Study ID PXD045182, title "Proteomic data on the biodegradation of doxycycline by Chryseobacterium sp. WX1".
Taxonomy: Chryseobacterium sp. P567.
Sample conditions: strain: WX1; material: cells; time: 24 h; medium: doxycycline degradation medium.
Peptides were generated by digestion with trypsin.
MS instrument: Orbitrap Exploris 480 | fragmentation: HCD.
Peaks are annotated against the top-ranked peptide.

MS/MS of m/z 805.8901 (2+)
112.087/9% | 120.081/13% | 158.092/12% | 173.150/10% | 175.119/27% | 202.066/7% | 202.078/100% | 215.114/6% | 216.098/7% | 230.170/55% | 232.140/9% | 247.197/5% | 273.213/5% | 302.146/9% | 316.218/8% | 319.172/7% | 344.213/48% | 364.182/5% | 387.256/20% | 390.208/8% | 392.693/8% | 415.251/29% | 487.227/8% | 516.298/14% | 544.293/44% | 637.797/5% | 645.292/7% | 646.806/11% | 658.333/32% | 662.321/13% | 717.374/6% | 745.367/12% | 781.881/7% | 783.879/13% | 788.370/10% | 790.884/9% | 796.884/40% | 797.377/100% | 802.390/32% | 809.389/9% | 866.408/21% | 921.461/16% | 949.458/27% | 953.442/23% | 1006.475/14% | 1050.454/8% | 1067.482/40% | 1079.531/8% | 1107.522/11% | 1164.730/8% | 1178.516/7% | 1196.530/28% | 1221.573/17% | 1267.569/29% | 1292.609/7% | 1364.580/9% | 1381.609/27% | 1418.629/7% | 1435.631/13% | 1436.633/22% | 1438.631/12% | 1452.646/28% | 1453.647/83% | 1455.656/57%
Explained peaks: 175.119 is y1, 232.140 is y2, 319.172 is y3, 390.208 is y4, 662.321 is y7, 809.389 is y8, 866.408 is y9, 953.442 is y10, 1067.482 is y11, 1196.530 is y12, 1267.569 is y13, 344.213 is b1, 415.251 is b2, 544.293 is b3, 658.333 is b4, 745.367 is b5, 802.390 is b6, 949.458 is b7, 1006.475 is b8, 1107.522 is b9, 1221.573 is b10, 1292.609 is b11, 158.092 is y1-NH3, 215.114 is y2-NH3, 302.146 is y3-NH3, 487.227 is y5-NH3, 645.292 is y7-NH3, 1050.454 is y11-NH3, 1178.516 is y12-H2O, 316.218 is a1, 387.256 is a2, 516.298 is a3, 717.374 is a5, 921.461 is a7, 1079.531 is a9, 796.884 is p-H2O^2, 797.377 is p-NH3^2, 216.098 is TN internal, 112.087 is R-NH3 immonium, 120.081 is F immonium, 230.170 is intact tag
Candidate sequences:
#1 [TMT6plex]-NAENSGFGTNASGR	99%
Modified residues: a TMT 6/10/11-plex tag on the N-terminus
Elemental formula: C62[13C]4H104N21[15N]O25
Error: +0.6 ppm
Backbone bonds with an ion: 13 of 13
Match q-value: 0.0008